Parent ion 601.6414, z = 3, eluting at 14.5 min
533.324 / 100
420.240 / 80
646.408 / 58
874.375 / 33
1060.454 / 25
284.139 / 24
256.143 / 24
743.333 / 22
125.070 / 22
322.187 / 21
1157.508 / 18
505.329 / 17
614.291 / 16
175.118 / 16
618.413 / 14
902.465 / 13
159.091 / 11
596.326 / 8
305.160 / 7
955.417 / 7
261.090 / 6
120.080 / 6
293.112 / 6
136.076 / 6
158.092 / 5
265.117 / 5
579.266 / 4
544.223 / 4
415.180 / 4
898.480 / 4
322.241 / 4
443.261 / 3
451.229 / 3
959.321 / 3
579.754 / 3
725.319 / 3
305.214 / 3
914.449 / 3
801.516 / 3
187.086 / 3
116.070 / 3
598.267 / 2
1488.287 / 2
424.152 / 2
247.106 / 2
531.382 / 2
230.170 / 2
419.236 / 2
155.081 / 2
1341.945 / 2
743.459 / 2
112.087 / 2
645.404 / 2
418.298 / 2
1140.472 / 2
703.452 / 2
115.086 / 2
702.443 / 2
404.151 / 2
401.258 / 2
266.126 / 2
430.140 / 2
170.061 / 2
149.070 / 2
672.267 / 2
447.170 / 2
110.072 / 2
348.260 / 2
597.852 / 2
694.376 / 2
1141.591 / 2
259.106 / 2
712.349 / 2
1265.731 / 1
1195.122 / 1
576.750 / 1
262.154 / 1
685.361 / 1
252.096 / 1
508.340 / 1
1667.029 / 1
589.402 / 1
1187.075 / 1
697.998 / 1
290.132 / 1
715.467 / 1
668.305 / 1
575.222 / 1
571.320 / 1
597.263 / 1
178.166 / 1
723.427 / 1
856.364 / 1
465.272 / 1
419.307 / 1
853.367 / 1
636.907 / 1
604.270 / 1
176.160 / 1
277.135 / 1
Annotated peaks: {"175.118": "y1", "322.187": "y2", "451.229": "y3", "614.291": "y4", "743.333": "y5", "874.375": "y6", "1060.454": "y7", "1157.508": "y8", "420.240": "b1", "533.324": "b2", "646.408": "b3", "743.459": "b4", "158.092": "y1-NH3", "305.160": "y2-NH3", "597.263": "y4-NH3", "725.319": "y5-H2O", "856.364": "y6-H2O", "1140.472": "y8-NH3", "505.329": "a2", "618.413": "a3", "715.467": "a4", "256.143": "internal PW-CO", "261.090": "internal ME", "265.117": "internal EY-CO", "284.139": "internal PW", "293.112": "internal EY", "415.180": "internal PWM", "424.152": "internal MEY", "447.170": "internal WME", "544.223": "internal PWME", "112.087": "Imm-R-NH3", "120.080": "Imm-F", "136.076": "Imm-Y", "159.091": "Imm-W", "305.214": "intact tag"}
Potential peptides:
- [TMTpro]-DLIPWMEYEFR - 99%
Elemental formula: C79[13C]7H124N16[15N]2O22S; Monoisotopic mass: 1801.9034 Da; Precursor error: -0.6 ppm; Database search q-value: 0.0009; Protein match: Contactin-1 (CNTN1, Q12860); Species: Homo sapiens; Observed mass: 1801.902 Da

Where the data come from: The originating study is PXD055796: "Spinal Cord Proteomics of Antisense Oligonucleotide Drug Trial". Origin (species): Homo sapiens. Sample conditions: run type: fraction series; material: spinal cord tissue; extract: high-pH reversed-phase peptide fraction; fraction: 86. Proteins were digested with trypsin. The spectra come from Orbitrap Astral, and fragmentation was by HCD.